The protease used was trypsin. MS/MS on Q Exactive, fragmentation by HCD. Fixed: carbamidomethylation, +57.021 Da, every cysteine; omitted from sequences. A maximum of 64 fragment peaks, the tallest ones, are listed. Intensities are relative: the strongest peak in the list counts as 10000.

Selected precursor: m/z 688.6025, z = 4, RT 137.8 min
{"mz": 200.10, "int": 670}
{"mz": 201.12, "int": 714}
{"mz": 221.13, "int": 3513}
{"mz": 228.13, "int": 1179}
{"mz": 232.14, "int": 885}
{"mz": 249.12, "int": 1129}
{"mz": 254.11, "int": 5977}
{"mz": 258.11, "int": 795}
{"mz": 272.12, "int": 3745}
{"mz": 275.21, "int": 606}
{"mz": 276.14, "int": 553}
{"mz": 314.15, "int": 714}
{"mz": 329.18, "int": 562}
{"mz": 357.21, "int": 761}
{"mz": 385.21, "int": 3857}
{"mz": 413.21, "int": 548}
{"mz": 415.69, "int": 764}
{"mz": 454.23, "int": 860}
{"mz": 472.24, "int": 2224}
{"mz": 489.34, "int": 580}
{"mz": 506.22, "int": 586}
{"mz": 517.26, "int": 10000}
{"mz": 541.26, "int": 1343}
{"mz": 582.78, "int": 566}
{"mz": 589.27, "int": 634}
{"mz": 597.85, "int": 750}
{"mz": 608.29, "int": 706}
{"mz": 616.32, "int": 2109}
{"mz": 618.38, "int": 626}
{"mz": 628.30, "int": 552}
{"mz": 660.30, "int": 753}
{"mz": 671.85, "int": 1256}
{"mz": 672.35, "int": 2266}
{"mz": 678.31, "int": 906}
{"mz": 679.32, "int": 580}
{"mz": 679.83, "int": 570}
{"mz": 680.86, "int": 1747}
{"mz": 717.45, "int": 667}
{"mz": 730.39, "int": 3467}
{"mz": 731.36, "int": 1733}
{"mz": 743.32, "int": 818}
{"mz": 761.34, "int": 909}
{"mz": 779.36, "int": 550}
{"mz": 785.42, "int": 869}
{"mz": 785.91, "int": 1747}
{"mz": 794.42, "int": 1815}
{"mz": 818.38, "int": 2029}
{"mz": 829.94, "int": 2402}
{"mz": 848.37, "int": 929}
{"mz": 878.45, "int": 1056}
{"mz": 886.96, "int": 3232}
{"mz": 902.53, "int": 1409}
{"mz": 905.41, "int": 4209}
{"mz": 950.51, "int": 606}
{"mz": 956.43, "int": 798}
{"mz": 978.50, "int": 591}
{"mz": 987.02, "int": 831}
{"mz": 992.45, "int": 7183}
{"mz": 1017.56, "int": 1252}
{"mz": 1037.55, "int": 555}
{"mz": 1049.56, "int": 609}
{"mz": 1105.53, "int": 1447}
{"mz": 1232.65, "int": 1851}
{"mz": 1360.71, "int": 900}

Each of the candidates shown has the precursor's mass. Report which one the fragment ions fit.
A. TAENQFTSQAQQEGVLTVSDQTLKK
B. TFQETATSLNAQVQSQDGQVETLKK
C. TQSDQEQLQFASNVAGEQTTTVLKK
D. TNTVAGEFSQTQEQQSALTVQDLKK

Answer: B
b and y ions matched to peaks: 2 for A, 19 for B, 1 for C and 1 for D.

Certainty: 99%
Assigned peaks:
221.13 a2
249.12 b2
275.21 y2
314.15 int NAQ
413.21 int NAQV
489.34 y4
506.22 b4
589.27 b5-H2O
618.38 y5
660.30 b6-H2O
671.85 y12-H2O²⁺
672.35 y12-NH3²⁺
678.31 b6
680.86 y12²⁺
717.45 y6
730.39 y13²⁺
779.36 b7
785.42 y14-H2O²⁺
785.91 y14-NH3²⁺
794.42 y14²⁺
829.94 y15²⁺
848.37 b8-H2O
878.45 y16-NH3²⁺
886.96 y16²⁺
902.53 y8
978.50 y18-NH3²⁺
987.02 y18²⁺
1017.56 y9
1037.55 y19²⁺
1232.65 y11
1360.71 y12